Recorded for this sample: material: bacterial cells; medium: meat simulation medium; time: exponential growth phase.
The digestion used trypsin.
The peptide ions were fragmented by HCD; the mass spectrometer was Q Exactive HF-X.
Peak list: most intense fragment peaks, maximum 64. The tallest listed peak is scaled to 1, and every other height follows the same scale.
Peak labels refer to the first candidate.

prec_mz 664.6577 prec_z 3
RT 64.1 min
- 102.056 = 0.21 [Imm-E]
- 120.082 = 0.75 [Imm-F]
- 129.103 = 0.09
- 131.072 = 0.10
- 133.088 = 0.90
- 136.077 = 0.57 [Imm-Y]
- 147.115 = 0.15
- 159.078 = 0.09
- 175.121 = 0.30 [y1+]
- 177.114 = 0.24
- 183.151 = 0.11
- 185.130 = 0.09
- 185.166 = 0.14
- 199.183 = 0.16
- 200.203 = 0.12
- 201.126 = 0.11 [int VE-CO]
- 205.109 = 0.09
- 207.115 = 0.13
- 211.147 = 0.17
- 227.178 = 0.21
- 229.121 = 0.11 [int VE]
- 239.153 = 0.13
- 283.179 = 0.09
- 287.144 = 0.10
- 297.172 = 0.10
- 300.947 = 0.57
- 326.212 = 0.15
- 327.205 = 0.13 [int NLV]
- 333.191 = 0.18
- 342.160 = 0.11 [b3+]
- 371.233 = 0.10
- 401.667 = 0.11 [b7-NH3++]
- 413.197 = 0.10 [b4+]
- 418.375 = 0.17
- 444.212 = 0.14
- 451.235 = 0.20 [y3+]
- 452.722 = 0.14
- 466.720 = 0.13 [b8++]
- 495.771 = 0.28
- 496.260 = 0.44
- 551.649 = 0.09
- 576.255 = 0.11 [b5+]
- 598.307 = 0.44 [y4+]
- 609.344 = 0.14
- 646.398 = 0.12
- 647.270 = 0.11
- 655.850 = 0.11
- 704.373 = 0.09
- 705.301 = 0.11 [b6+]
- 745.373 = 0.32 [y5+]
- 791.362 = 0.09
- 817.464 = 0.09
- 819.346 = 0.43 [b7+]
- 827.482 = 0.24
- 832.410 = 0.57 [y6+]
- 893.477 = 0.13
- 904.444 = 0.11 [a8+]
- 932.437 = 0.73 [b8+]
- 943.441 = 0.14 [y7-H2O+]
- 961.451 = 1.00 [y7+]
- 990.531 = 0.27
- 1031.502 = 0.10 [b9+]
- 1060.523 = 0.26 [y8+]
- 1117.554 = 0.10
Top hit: GFHAYENLVESFFFER (confident, 99%)
PTMs: none
Theoretical neutral mass: 1990.9214 Da
Error: +15.0 ppm
Backbone bonds with an ion: 12 of 15
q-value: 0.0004
Neutral mass: 1990.951 Da